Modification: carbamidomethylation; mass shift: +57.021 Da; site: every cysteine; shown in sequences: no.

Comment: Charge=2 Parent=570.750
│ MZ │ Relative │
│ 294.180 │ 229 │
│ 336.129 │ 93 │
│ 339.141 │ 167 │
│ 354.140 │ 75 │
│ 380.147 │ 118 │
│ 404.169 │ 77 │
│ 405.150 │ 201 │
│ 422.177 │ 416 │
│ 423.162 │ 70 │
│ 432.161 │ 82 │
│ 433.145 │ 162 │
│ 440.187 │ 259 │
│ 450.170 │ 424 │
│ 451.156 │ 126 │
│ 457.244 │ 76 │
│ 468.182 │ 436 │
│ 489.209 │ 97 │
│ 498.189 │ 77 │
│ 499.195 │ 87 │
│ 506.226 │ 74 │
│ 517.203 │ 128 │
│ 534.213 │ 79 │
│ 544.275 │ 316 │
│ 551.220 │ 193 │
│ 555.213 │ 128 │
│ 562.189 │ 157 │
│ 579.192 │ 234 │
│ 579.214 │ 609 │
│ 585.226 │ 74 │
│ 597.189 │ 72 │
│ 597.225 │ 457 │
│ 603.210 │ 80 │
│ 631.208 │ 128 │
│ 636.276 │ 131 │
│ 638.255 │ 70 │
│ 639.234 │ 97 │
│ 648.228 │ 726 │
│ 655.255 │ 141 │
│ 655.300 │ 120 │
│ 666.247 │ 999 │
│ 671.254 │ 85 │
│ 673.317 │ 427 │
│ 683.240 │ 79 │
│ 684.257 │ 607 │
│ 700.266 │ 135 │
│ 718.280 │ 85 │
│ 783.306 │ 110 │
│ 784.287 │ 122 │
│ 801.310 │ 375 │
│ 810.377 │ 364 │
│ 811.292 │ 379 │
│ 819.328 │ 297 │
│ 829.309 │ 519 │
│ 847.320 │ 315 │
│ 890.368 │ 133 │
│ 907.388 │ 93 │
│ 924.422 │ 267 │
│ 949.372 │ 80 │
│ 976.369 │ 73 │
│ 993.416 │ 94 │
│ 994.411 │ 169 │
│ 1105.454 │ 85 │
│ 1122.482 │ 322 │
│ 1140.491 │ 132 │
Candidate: ESNHESYFK [99%]
Formula: C50H69N13O18; Backbone bonds with an ion: 7 of 8; Precursor neutral mass: 1139.485 Da; Residues whose order the peaks leave open: F8-K9
Explained peaks:
y2: 294.180
y3: 457.244
y4: 544.275
y5: 673.317
y6: 810.377
y7: 924.422
y8^2: 506.226
b4: 468.182
b5: 597.225
b6: 684.257
b7: 847.320
y5-H2O: 655.300
y7-NH3: 907.388
b4-H2O: 450.170
b4-NH3: 451.156
b5-H2O: 579.214
b6-H2O: 666.247
b7-H2O: 829.309
b8-H2O: 976.369
a4: 440.187
a7: 819.328
prec: 1140.491
int(HES-H2O): 336.129
int(SNH): 339.141
int(HES): 354.140
int(ESY): 380.147
int(HESY): 517.203

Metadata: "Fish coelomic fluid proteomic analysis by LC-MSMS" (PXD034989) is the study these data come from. Digestion of the proteins employed trypsin. The instrument in this experiment was timsTOF Pro.